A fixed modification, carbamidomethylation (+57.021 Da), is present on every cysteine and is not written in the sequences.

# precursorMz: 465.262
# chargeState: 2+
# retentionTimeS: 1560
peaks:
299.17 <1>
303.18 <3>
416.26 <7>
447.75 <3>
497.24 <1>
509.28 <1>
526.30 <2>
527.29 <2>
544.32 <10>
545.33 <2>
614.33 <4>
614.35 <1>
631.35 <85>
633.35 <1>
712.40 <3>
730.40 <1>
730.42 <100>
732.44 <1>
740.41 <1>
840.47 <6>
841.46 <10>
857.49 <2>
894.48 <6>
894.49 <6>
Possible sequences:
1. AQVSQIQR [99%]
Mods: none
Theoretical neutral mass: 928.5090 Da
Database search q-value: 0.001
Order not fixed by the main ion series: A1-Q2, Q7-R8
Marked peaks: 730.42 (y6), 631.35 (y5), 544.32 (y4), 841.46 (y7-NH3), 416.26 (y3), 840.47 (y7-H2O), 614.33 (y5-NH3), 303.18 (y2), 527.29 (y4-NH3), 299.17 (b3), 497.24 (b5-NH3)

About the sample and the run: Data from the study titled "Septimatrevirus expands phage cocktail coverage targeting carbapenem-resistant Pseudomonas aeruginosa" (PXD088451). Protein cleavage by trypsin. MS used: timsTOF HT.